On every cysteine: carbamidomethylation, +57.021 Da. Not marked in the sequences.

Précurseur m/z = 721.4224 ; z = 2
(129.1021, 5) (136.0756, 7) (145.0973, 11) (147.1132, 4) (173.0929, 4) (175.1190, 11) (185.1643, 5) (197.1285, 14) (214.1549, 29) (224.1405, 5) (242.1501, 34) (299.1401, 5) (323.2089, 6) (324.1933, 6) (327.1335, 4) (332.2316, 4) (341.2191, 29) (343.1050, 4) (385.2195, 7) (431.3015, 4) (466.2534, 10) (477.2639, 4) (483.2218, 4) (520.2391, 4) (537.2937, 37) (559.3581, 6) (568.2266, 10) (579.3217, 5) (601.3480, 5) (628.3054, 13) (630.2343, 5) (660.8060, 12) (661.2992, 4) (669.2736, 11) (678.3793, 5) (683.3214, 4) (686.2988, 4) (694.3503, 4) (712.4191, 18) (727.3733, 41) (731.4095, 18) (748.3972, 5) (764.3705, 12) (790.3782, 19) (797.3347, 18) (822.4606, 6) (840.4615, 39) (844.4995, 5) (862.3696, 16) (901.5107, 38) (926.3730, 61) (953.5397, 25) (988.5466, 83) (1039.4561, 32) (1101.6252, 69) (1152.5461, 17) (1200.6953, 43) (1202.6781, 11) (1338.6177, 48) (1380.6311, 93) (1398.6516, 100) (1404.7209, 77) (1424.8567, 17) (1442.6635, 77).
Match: QLVLSGLGDQVGKK
Probability correct: 99%
Also possible: none close
Elemental formula: C63H112N18O20 | Error: +0.2 ppm | Bonds covered: 10 of 13 | Precursor neutral mass: 1440.830 Da
Peaks accounted for: 147.1132 -> y(1), 332.2316 -> y(3), 431.3015 -> y(4), 559.3581 -> y(5), 731.4095 -> y(7), 844.4995 -> y(8), 901.5107 -> y(9), 988.5466 -> y(10), 1101.6252 -> y(11), 1200.6953 -> y(12), 242.1501 -> b(2), 341.2191 -> b(3), 129.1021 -> y(1)-18, 224.1405 -> b(2)-18, 323.2089 -> b(3)-18, 324.1933 -> b(3)-17, 214.1549 -> a(2), 712.4191 -> p-18^2

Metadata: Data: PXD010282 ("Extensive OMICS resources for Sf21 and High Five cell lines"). Species in the dataset: Spodoptera frugiperda and Trichoplusia ni. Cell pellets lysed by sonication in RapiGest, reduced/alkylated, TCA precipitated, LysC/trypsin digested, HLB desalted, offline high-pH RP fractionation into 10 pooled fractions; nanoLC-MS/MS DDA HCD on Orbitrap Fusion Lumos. The sample: strain: High Five; material: cells; extract: tryptic peptides, high pH reversed-phase prefractionated; method: MaxQuant Andromeda peak list, HCD FTMS. Protease: trypsin. These are deconvoluted peaks, so an ion of higher charge, the precursor included, can appear at its 1+ m/z.